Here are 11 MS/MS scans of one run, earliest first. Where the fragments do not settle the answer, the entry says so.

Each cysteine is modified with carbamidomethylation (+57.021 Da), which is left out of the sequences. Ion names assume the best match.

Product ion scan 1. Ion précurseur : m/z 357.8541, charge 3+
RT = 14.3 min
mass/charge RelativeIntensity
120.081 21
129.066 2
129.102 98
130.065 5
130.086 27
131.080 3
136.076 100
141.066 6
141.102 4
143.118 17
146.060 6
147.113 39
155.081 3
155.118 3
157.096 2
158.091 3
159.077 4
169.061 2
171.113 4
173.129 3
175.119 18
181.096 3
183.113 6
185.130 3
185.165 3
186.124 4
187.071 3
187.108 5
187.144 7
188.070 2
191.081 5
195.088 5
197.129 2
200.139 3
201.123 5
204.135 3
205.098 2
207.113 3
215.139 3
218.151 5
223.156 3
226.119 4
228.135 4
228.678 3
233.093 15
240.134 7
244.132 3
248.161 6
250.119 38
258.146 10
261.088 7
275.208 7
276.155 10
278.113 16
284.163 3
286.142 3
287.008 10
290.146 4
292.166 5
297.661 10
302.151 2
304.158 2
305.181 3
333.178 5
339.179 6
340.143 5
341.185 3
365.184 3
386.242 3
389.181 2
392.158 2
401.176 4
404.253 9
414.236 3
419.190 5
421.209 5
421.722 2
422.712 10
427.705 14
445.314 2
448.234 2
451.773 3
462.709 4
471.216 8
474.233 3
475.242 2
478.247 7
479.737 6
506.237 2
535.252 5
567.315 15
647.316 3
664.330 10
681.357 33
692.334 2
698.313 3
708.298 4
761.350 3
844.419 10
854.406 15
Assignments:
147.113 y1 +K
276.155 y2 +E
404.253 y3 +K
567.315 y4 +Y
284.163 y4^2
681.357 y5 +N
341.185 y5^2
844.419 y6 +Y
422.712 y6^2
479.737 y7^2 +N
228.135 b2 +IN
129.102 y1-H2O
130.086 y1-NH3
258.146 y2-H2O
386.242 y3-H2O
664.330 y5-NH3
471.216 y7-NH3^2
200.139 a2
392.158 internal-NYN
421.209 internal-YKE
535.252 internal-NYKE
136.076 imm. Y
Rank 1: INYNYKEK (prob. 99%)
Explained intensity: 49%
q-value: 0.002

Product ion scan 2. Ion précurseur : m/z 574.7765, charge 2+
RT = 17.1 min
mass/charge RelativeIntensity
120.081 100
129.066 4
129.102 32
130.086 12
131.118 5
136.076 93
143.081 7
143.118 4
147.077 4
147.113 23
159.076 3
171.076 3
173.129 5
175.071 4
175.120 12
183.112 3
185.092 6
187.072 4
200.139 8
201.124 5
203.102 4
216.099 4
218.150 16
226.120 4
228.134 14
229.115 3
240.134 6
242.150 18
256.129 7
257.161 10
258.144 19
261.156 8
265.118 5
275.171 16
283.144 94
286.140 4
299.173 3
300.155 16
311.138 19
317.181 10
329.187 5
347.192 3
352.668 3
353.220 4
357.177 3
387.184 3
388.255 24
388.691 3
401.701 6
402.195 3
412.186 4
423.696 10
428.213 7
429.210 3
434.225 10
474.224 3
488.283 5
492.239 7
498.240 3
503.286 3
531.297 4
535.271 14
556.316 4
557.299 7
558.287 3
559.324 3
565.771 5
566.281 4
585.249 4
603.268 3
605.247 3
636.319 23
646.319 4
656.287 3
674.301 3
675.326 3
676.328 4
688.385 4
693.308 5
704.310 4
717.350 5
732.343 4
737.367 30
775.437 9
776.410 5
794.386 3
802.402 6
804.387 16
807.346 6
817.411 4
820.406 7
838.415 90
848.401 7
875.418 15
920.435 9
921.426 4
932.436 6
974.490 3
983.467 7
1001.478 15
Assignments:
147.113 y1 +K
218.150 y2 +A
347.192 y3 +E
434.225 y4 +S
535.271 y5 +T
636.319 y6 +T
737.367 y7 +T
838.415 y8 +T
1001.478 y9 +Y
311.138 b2 +FY
412.186 b3 +T
129.102 y1-H2O
130.086 y1-NH3
200.139 y2-H2O
201.124 y2-NH3
820.406 y8-H2O
983.467 y9-H2O
492.239 y9-H2O^2
283.144 a2
565.771 precursor-H2O^2
185.092 internal-TT-H2O
203.102 internal-TT
265.118 internal-YT
120.081 imm. F
136.076 imm. Y
Rank 1: FYTTTTSEAK (prob. 99%)
Explained intensity: 58%
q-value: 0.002

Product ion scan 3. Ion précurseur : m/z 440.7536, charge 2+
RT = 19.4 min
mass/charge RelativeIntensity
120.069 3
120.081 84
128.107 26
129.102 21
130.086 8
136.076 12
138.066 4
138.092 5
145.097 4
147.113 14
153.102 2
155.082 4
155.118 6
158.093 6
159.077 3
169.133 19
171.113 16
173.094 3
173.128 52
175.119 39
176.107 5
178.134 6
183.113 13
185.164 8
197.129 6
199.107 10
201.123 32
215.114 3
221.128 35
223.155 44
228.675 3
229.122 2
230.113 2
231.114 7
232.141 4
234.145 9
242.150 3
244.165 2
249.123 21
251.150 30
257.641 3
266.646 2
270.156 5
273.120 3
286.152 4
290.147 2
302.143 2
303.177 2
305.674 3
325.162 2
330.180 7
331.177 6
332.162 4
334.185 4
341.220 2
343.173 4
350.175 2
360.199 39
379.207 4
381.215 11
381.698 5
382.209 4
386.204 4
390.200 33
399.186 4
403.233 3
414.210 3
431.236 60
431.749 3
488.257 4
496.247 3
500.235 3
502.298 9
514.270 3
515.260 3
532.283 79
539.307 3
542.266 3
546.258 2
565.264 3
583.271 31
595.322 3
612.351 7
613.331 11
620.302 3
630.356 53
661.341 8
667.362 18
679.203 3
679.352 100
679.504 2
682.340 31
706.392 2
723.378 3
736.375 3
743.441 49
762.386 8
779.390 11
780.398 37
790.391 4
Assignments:
175.119 y1 +R
290.147 y2 +D
403.233 y3 +L
502.298 y4 +V
630.356 y5 +Q
743.441 y6 +L
251.150 b2 +HL
379.207 b3 +Q
706.392 b6 +VLD
158.093 y1-NH3
273.120 y2-NH3
386.204 y3-NH3
612.351 y5-H2O
613.331 y5-NH3
223.155 a2
431.749 precursor-H2O^2
341.220 internal-LQV
Rank 1: HLQVLDR (prob. 95%)
Explained intensity: 21%
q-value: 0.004

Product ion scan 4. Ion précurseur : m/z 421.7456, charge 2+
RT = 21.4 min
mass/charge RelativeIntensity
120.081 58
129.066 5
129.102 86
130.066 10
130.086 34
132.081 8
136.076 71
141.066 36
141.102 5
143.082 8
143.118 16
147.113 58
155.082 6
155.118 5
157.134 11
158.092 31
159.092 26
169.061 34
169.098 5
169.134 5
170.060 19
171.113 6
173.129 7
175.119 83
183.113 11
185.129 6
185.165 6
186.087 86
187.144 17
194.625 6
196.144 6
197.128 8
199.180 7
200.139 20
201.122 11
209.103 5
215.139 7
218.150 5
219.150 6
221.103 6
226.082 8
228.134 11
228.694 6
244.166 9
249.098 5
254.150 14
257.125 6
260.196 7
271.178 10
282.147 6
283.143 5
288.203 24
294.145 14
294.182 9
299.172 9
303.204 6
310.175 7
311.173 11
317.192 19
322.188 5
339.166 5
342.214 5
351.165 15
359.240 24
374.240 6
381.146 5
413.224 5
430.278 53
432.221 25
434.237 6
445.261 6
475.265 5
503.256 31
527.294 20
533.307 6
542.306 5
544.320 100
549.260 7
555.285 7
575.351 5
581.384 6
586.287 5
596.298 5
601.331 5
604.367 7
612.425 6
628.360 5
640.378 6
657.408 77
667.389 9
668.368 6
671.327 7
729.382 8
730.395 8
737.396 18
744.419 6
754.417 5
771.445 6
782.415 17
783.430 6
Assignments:
175.119 y1 +R
288.203 y2 +L
359.240 y3 +A
430.278 y4 +A
544.320 y5 +N
657.408 y6 +L
771.445 y7 +N
186.087 b2 +AN
299.172 b3 +L
555.285 b6 +NAA
668.368 b7 +L
342.214 y3-NH3
527.294 y5-NH3
640.378 y6-NH3
754.417 y7-NH3
169.061 b2-NH3
282.147 b3-NH3
158.092 a2
271.178 a3
257.125 internal-NAA
Rank 1: ANLNAALR (prob. 98%)
Explained intensity: 37%
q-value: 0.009

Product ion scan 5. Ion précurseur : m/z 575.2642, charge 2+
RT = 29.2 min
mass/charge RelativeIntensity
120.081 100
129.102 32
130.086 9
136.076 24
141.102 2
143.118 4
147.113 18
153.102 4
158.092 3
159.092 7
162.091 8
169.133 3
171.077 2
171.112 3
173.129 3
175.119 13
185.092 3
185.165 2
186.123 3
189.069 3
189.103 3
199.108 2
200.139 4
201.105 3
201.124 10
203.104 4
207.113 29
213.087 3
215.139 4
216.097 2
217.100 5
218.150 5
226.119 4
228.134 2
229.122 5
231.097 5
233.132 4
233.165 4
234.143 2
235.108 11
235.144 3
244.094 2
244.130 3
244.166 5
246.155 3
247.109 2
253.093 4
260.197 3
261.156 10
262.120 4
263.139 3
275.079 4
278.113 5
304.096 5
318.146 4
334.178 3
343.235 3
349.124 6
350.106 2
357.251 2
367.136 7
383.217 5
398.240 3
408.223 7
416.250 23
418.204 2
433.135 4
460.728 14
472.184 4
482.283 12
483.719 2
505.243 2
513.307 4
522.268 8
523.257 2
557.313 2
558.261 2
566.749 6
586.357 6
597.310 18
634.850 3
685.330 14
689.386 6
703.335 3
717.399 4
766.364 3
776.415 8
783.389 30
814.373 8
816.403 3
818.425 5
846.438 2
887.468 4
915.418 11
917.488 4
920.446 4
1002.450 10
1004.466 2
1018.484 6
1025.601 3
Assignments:
147.113 y1 +K
261.156 y2 +N
408.223 y3 +F
522.268 y4 +N
685.330 y5 +Y
814.373 y6 +E
915.418 y7 +T
1002.450 y8 +S
235.108 b2 +FS
129.102 y1-H2O
130.086 y1-NH3
244.130 y2-NH3
505.243 y4-NH3
217.100 b2-H2O
318.146 b3-H2O
207.113 a2
566.749 precursor-NH3^2
120.081 imm. F
136.076 imm. Y
Rank 1: FSTEYNFNK (prob. 99%)
Explained intensity: 44%
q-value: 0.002

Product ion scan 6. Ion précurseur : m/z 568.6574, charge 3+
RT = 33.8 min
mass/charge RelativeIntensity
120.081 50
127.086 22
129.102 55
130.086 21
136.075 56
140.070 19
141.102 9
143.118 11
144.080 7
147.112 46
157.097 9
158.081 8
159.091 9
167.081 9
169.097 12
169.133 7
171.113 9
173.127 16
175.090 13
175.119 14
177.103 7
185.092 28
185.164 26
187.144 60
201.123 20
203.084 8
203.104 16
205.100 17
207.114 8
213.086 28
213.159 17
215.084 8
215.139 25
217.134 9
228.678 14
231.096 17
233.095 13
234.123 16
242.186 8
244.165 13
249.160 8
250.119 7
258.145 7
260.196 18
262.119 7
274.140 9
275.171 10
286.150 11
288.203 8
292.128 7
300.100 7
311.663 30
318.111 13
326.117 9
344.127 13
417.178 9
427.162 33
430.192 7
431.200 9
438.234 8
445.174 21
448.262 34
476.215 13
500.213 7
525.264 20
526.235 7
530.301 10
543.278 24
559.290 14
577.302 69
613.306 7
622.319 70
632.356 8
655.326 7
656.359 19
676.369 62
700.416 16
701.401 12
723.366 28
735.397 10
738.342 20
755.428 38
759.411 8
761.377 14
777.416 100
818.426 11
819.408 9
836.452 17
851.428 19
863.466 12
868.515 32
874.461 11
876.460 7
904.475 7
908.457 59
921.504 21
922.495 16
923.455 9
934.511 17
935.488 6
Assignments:
147.112 y1 +K
275.171 y2 +Q
438.234 y3 +Y
525.264 y4 +S
622.319 y5 +P
311.663 y5^2
723.366 y6 +T
836.452 y7 +L
213.159 b2 +VI
755.428 b7
868.515 b8 +I
129.102 y1-H2O
130.086 y1-NH3
258.145 y2-NH3
185.164 a2
430.192 internal-KDDA
476.215 internal-PSYQ
136.075 imm. Y
Rank 1: VILKDDAILTPSYQK (prob. 99%)
Explained intensity: 27%
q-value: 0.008

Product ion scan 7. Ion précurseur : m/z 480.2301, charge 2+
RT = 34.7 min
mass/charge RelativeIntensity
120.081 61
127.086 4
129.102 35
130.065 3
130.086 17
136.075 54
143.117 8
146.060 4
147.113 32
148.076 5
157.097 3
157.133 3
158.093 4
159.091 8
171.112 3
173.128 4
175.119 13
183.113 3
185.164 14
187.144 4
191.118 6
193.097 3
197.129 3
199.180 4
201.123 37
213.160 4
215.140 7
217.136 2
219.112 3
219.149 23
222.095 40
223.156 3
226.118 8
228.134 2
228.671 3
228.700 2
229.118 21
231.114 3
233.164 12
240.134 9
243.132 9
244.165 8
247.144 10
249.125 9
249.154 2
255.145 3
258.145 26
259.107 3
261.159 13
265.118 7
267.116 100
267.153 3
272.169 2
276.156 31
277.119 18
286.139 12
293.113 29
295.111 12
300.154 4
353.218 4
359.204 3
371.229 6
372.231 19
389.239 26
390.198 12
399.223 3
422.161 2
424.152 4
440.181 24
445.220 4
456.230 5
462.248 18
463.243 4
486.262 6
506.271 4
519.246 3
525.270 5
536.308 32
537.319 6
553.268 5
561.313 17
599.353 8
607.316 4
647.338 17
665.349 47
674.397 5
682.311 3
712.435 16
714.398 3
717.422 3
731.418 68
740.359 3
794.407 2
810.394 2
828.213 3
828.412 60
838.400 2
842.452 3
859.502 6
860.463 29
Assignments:
147.113 y1 +K
276.156 y2 +E
389.239 y3 +L
536.308 y4 +F
665.349 y5 +E
828.412 y6 +Y
295.111 b2 +MY
424.152 b3 +E
129.102 y1-H2O
130.086 y1-NH3
258.145 y2-H2O
371.229 y3-H2O
647.338 y5-H2O
810.394 y6-H2O
267.116 a2
215.140 internal-LE-CO
233.164 internal-FL-CO
243.132 internal-LE
249.125 internal-EF-CO
259.107 internal-EF-H2O
261.159 internal-FL
265.118 internal-YE-CO
277.119 internal-EF
293.113 internal-YE
440.181 internal-YEF
519.246 internal-EFLE
553.268 internal-YEFL
120.081 imm. F
136.075 imm. Y
Rank 1: MYEFLEK (prob. 95%)
Explained intensity: 55%
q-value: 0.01

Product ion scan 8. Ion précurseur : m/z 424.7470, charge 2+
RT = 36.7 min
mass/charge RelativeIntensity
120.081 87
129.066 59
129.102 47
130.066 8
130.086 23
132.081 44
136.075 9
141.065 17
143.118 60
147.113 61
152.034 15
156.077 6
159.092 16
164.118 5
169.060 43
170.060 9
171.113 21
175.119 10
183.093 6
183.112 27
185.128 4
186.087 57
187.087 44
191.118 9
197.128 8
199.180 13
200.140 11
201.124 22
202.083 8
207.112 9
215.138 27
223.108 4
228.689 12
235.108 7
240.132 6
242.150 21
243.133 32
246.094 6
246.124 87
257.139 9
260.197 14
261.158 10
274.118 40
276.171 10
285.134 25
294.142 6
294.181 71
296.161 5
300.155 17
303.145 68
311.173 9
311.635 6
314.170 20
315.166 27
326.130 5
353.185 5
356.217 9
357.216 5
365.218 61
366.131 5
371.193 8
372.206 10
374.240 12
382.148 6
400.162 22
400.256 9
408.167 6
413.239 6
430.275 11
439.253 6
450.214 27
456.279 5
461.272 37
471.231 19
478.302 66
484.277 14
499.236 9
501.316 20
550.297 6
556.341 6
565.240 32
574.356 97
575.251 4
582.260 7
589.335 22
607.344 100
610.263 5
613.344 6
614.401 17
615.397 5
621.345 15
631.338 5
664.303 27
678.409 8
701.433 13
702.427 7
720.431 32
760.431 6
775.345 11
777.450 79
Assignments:
147.113 y1 +K
294.181 y2 +F
365.218 y3 +A
478.302 y4 +L
607.344 y5 +E
720.431 y6 +L
777.450 y7 +G
129.066 b2 +AG
242.150 b3 +L
371.193 b4 +E
484.277 b5 +L
129.102 y1-H2O
130.086 y1-NH3
276.171 y2-H2O
461.272 y4-NH3
589.335 y5-H2O
760.431 y7-NH3
353.185 b4-H2O
456.279 a5
296.161 internal-ELA-H2O
300.155 internal-GLE
314.170 internal-ELA
356.217 internal-LEL
413.239 internal-GLEL
120.081 imm. F
Rank 1: AGLELAFK (prob. 98%)
Explained intensity: 40%
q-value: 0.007

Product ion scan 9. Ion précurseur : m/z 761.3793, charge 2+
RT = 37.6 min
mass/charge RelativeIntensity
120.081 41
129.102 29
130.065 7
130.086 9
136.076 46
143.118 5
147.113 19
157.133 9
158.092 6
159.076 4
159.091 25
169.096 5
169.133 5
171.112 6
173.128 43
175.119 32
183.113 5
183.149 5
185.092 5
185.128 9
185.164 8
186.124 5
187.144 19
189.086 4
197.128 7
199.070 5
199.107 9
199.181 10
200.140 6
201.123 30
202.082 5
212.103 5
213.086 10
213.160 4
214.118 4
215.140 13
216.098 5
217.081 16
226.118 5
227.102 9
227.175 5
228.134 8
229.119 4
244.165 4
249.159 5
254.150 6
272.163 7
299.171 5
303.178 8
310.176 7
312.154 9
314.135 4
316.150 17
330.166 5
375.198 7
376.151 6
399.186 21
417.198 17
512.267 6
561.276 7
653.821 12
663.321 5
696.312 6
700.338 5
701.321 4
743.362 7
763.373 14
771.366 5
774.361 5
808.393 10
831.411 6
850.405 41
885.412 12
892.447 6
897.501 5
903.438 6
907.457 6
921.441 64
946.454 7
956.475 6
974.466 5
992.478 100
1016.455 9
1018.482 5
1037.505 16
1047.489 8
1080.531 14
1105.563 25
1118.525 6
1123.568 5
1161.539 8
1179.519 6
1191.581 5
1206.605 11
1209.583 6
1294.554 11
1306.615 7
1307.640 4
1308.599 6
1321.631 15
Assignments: none made
Rank 1: no reliable match

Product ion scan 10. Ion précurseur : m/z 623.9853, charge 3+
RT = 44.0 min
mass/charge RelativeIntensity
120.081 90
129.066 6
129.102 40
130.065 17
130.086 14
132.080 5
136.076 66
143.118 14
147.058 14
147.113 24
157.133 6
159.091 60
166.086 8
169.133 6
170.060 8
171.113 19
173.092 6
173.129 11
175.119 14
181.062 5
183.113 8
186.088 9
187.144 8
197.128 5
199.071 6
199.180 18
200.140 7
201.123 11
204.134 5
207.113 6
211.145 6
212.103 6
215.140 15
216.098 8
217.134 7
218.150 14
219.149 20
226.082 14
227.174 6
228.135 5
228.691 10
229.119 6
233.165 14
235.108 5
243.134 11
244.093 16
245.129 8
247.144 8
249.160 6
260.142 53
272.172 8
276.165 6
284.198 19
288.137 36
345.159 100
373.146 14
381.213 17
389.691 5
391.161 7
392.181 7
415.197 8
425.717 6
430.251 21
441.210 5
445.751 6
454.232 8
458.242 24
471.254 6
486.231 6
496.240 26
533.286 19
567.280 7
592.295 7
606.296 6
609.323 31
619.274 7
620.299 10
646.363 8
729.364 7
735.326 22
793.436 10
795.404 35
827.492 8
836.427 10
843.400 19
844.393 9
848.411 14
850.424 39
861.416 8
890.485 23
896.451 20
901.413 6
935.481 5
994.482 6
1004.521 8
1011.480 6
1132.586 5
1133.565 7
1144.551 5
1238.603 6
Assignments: none made
Rank 1: unidentified

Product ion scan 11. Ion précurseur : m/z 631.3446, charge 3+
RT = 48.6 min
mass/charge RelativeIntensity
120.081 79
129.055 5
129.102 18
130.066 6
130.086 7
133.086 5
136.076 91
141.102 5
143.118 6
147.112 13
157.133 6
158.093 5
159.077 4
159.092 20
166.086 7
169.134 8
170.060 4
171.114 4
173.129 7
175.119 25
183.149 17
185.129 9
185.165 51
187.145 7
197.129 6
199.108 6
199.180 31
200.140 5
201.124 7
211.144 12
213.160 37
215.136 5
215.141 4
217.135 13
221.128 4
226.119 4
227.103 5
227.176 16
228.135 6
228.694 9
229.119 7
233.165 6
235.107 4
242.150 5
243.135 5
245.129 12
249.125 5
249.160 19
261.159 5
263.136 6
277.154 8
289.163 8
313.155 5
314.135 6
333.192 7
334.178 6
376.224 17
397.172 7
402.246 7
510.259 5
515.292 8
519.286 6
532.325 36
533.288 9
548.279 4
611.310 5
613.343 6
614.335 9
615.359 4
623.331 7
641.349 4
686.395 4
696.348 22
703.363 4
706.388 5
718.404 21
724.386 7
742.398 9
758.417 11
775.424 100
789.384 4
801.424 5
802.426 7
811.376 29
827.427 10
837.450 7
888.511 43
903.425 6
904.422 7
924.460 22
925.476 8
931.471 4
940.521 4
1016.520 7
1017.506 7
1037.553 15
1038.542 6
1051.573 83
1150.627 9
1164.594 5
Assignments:
175.119 y1 +R
289.163 y2 +N
402.246 y3 +L
533.288 y4 +M
696.348 y5 +Y
811.376 y6 +D
924.460 y7 +I
1037.553 y8 +L
1150.627 y9 +I
227.176 b2 +II
641.349 b6
742.398 b7 +T
158.093 y1-NH3
724.386 b7-H2O
199.180 a2
314.135 internal-TPD
136.076 imm. Y
Rank 1: IITPDTTILIDYMLNR (prob. 99%)
Explained intensity: 24%
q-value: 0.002

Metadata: Proteolysis: trypsin. Note that the data were acquired on Q Exactive HF with HCD fragmentation.